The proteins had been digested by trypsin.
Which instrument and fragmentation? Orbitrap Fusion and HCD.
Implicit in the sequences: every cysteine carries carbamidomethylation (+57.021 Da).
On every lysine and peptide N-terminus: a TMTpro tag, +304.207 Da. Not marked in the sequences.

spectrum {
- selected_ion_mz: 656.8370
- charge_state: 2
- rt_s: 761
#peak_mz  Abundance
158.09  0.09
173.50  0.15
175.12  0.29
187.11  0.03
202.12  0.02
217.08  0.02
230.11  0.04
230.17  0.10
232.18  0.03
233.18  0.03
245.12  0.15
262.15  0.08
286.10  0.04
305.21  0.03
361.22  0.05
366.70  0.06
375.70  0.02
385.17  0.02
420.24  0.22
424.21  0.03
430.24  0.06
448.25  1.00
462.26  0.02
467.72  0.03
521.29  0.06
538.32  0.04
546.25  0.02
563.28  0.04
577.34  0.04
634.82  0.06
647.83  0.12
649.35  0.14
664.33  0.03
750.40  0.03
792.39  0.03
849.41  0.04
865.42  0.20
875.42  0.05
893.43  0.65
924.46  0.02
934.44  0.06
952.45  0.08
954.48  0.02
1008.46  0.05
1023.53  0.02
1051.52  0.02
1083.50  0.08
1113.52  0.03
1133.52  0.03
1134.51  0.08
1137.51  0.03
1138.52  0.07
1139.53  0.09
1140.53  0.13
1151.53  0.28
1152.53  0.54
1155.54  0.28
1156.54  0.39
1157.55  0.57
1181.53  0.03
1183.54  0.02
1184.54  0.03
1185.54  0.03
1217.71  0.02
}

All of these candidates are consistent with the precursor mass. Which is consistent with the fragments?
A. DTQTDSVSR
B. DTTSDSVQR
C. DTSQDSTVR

Option A: DTQTDSVSR. Series b and y, matched ions: 15 for A, 5 for B and 6 for C.

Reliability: very strong
What each peak is: 448.25: y4; 893.43: y8; 175.12: y1; 420.24: b1; 865.42: b5; 245.12: y2-NH3; 649.35: b3; 647.83: parent-H2O^2; 158.09: y1-NH3; 952.45: b6; 262.15: y2; 430.24: y4-H2O; 521.29: b2; 934.44: b6-H2O; 361.22: y3; 875.42: y8-H2O; 230.11: TQ internal; 563.28: y5; 664.33: y6; 750.40: b4; 187.11: SV internal; 792.39: y7; 305.21: tag ion; 546.25: y5-NH3; 1051.52: b7; 924.46: a6; 217.08: TD internal; 1023.53: a7; 202.12: TQ-CO internal